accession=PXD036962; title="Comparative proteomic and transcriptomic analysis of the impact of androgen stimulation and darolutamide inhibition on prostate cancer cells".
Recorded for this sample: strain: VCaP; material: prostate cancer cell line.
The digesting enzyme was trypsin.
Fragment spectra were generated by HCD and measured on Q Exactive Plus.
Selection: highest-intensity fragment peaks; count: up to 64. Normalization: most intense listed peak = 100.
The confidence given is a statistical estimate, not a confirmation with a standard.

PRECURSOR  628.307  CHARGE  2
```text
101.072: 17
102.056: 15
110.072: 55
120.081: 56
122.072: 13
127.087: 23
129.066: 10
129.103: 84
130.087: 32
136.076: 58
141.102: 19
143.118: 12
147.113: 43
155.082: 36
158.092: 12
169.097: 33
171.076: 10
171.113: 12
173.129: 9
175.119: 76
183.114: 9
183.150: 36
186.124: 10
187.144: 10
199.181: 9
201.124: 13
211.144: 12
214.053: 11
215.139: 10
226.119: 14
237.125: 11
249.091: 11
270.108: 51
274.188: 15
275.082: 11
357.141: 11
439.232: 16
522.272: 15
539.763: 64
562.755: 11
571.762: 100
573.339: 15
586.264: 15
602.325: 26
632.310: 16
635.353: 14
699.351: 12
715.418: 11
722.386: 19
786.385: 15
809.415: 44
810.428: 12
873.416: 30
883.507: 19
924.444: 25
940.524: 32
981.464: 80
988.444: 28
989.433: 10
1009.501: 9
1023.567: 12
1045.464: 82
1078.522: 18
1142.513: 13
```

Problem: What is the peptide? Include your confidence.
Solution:
#1 LPGDSSLM[+15.9949]TYR (confidence 99%)

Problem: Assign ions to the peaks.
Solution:
ion	m/z
y1+ +R	175.119
y3+ +TY	439.232
y4+ +M[+15.9949]	586.264
y5+ +L	699.351
y6+ +S	786.385
y7+ +S	873.416
y8+ +D	988.444
y9+ +G	1045.464
y10+ +P	1142.513
y10++	571.762
b2+ +LP	211.144
y1-NH3+	158.092
y4-CH4SO+	522.272
y5-CH4SO+	635.353
y6-CH4SO+	722.386
y7-CH4SO+	809.415
y8-CH4SO+	924.444
y9-CH4SO+	981.464
y10-CH4SO+	1078.522
y10-CH4SO++	539.763
y10-H2O++	562.755
a2+	183.150
int(PGD)	270.108
int(PGDS)	357.141
imm(Y)	136.076